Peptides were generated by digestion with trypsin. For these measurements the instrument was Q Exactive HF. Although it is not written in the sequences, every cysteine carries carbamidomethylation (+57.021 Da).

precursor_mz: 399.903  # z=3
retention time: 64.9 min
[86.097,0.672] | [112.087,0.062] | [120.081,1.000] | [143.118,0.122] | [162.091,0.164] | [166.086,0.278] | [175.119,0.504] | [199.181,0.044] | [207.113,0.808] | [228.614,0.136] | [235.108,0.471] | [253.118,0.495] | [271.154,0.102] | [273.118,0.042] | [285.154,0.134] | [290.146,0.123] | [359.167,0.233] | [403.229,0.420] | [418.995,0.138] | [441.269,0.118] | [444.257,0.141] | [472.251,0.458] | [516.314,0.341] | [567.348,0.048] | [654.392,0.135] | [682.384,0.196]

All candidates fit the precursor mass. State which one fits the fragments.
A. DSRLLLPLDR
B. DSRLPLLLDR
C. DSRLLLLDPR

Pick B, DSRLPLLLDR. b and y ions with a match: 5 for A, 8 for B and 3 for C.

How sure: 0.99
Peak annotations:
- 86.097: immonium L/I
- 112.087: immonium R-NH3
- 175.119: y1
- 273.118: y2-NH3
- 285.154: b5 2+
- 290.146: y2
- 359.167: b3
- 403.229: y3
- 444.257: a4
- 472.251: b4
- 516.314: y4
- 654.392: a6
- 682.384: b6